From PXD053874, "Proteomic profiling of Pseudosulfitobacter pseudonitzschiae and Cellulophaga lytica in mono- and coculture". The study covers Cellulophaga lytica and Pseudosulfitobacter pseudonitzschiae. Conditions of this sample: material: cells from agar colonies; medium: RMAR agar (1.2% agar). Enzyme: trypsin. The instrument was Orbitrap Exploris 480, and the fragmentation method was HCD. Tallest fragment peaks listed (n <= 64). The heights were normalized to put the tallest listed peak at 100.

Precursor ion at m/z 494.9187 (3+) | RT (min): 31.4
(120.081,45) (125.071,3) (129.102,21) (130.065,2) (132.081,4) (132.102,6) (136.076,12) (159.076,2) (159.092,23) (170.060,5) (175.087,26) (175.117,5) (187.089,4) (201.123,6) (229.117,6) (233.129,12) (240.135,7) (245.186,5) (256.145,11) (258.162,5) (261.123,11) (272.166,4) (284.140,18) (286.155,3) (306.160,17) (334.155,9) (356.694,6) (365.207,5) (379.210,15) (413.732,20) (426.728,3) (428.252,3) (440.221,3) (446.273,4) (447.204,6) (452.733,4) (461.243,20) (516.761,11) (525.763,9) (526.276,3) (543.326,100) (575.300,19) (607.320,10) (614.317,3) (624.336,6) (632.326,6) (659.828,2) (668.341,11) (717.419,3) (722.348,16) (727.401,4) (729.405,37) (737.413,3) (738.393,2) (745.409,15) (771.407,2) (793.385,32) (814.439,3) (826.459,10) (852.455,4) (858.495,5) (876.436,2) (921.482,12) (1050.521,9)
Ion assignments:
  175.117 y1
  379.210 y3
  607.320 y5
  722.348 y6
  793.385 y7
  921.482 y8
  461.243 y8²⁺
  1050.521 y9
  525.763 y9²⁺
  575.300 y10²⁺
  668.341 y11²⁺
  334.155 b2
  876.436 b7
  452.733 y8-NH3²⁺
  516.761 y9-H2O²⁺
  659.828 y11-NH3²⁺
  306.160 a2
  428.252 internal VEKA
  120.081 immonium F
  159.092 immonium W
Interpretation: FWVEKADIDGFR
Probability: 0.99
Modifications: none
Elemental formula: C70H99N17O19
Monoisotopic mass: 1481.7303 Da
Cleavages seen: 9 of 11
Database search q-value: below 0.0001
Source protein: Alpha amylase catalytic region (Celly_2422, F0RHH3)
Taxon: Cellulophaga lytica
Order not fixed by the main ion series: I8-D9, G10-F11
Further peaks fit a co-eluting peptide: YPWPSIAR (2+), giving b2 261.123, y4 446.273, b3 447.204, y5 543.326, y6 729.405, y7 826.459